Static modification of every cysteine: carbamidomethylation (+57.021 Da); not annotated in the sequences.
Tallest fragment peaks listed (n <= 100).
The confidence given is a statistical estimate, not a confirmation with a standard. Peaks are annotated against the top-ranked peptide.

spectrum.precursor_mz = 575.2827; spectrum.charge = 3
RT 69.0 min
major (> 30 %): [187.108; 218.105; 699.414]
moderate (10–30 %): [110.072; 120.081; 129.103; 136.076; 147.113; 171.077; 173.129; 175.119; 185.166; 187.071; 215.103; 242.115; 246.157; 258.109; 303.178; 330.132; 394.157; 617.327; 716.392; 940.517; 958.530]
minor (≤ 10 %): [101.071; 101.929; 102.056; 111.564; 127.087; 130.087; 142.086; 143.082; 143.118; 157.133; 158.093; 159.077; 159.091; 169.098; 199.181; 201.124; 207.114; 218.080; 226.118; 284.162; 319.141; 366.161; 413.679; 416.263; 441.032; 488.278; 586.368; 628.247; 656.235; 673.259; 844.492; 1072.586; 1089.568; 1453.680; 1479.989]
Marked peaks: {"y1": 175.12, "y2": 246.16, "y4": 488.28, "y5": 617.33, "y6": 716.39, "y7": 844.49, "y8": 958.53, "y9": 1089.57, "b2": 215.10, "b3": 330.13, "y1-NH3": 158.09, "y8-H2O": 940.52, "a2": 187.11, "internal DAA": 258.11, "immonium E": 102.06, "immonium Y": 136.08}
Possible peptides:
#1 DVDAAYMNKVELEAR | 99%
Precursor mass error: +0.9 ppm; Share of listed intensity explained: 40%; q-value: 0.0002; Protein match: Keratin, type II cytoskeletal 5 (Krt5, Q922U2); Measured neutral mass: 1722.826 Da

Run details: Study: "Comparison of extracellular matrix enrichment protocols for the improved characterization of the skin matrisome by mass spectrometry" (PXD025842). The specimen is from Mus musculus. Experimental condition: material: back skin; extract: enzymatic decellularization (phospholipase A2). The proteins had been digested by trypsin. Which instrument? Q Exactive HF.